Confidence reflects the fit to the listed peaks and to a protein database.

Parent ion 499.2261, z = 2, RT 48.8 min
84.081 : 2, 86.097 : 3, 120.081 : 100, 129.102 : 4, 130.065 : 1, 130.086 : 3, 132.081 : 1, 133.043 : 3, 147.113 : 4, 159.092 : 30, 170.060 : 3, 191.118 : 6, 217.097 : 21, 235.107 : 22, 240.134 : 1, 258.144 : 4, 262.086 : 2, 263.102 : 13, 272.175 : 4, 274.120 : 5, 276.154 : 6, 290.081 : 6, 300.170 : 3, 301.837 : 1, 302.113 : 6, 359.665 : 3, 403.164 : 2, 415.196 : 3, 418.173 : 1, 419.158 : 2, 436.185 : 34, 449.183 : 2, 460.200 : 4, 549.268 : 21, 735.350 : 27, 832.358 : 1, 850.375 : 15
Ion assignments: 147.113: y1, 276.154: y2, 436.185: y3, 549.268: y4, 735.350: y5, 850.375: y6, 263.102: b2, 449.183: b3, 129.102: y1-H2O, 130.086: y1-NH3, 258.144: y2-H2O, 418.173: y3-H2O, 419.158: y3-NH3, 359.665: y5-NH3++, 832.358: y6-H2O, 235.107: a2, 262.086: int. C(cam)E-CO, 272.175: int. WL-CO, 274.120: int. LC(cam), 290.081: int. C(cam)E, 300.170: int. WL, 302.113: int. DW, 403.164: int. LC(cam)E, 415.196: int. DWL, 460.200: int. WLC(cam), 84.081: K-NH3 immonium, 86.097: L/I immonium, 120.081: F immonium, 133.043: C(cam) immonium, 159.092: W immonium
Top candidate: FDWLC(cam)EK
Match confidence: very high
Alternative assignments: nothing close
Mods: carbamidomethylation on C5 | Monoisotopic mass: 996.4375 Da | Matched intensity: 91% | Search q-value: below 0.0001 | Species: Sordaria macrospora | Neutral mass: 996.438 Da | Order not fixed by the main ion series: none

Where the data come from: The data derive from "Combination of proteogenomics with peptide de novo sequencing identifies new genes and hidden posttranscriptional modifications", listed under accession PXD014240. Material from Sordaria macrospora was analysed. Mycelium ground in liquid nitrogen, buffer extraction, ethanol precipitation, trypsin or GluC digestion; fractionated peptides on Ultimate 3000 nanoLC with Q Exactive HF, or unfractionated on Orbitrap Fusion Lumos for label-free quantification and PRM; PEAKS searches. Recorded for this sample: strain: R19027 (wild type); genotype: wild type; genome: PRJNA391581; material: mycelium; time: 7 days; medium: BMM liquid medium; method: trypsin digestion, pH 8. Protease used: trypsin.